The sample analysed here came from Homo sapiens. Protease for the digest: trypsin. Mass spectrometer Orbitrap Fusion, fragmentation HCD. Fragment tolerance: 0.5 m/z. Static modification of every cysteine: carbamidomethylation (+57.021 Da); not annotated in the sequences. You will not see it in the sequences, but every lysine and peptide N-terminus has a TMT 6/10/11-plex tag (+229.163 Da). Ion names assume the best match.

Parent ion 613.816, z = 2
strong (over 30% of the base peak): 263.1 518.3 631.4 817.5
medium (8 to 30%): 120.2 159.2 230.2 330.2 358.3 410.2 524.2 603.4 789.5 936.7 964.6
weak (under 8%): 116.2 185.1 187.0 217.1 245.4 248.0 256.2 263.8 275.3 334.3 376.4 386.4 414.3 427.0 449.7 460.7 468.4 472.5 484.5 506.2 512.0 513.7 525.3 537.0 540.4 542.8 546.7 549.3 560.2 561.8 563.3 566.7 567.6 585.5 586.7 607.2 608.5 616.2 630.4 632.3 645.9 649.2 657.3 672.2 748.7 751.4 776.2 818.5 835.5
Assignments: y2 at 263.1 | y3 at 410.2 | b1 at 358.3 | b2 at 518.3 | b3 at 631.4 | b4 at 817.5 | b5 at 964.6 | a1 at 330.2 | a3 at 603.4 | a4 at 789.5 | F immonium at 120.2 | W immonium at 159.2 | b3+i at 632.3 | b4+i at 818.5
Matches:
* QCLWFPF [0.90]
Theoretical neutral mass: 1225.6157 Da
Intensity explained: 65%
Protein match: Hepatocyte growth factor (HGF, P14210)
Residues: 95-101
Taxon: Homo sapiens
Neutral mass: 1225.617 Da
Cleavage: one end was not made by the enzyme
Stretches of unproven order: P6-F7